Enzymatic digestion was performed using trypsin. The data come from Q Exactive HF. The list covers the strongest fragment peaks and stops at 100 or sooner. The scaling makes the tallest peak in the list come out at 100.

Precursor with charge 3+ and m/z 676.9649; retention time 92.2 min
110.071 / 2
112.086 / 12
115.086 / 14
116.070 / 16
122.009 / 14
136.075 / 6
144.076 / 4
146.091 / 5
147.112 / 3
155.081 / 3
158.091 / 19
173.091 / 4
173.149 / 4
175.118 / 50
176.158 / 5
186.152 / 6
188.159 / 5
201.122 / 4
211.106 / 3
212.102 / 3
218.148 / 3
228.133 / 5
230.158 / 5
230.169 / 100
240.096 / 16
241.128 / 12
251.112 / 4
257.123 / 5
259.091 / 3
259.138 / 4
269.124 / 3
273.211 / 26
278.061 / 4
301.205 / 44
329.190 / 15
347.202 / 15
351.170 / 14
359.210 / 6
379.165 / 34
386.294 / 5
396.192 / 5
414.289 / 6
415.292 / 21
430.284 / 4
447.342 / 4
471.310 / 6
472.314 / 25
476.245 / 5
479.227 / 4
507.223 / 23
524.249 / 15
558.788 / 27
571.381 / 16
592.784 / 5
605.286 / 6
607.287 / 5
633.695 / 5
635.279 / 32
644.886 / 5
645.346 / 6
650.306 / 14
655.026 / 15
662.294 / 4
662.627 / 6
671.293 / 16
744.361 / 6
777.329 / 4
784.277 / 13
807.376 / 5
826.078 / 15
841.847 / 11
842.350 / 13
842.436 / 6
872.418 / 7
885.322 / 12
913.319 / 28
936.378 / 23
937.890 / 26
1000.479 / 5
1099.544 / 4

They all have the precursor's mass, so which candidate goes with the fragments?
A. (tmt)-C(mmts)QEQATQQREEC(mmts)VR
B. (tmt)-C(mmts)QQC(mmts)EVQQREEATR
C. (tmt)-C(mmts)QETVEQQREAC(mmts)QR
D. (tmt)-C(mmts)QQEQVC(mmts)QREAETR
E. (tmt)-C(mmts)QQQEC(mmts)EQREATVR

The answer is B. Matched b and y ions per candidate: 3 for A, 12 for B, 3 for C, 7 for D and 4 for E.

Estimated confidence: 0.99
Fragment annotation:
  175.118 y1
  347.202 y3
  476.245 y4
  605.286 y5
  558.788 y9(2+)
  379.165 b1
  507.223 b2
  635.279 b3
  784.277 b4
  913.319 b5
  777.329 b10(2+)
  841.847 b11(2+)
  158.091 y1-NH3
  259.138 y2-NH3
  329.190 y3-H2O
  744.361 y6-NH3
  872.418 y7-NH3
  1000.479 y8-NH3
  1099.544 y9-NH3
  351.170 a1
  479.227 a2
  607.287 a3
  885.322 a5
  671.293 p-NH3(3+)
  112.086 imm(R-NH3)
  230.169 cleaved tag
  842.350 b11(2+) M+1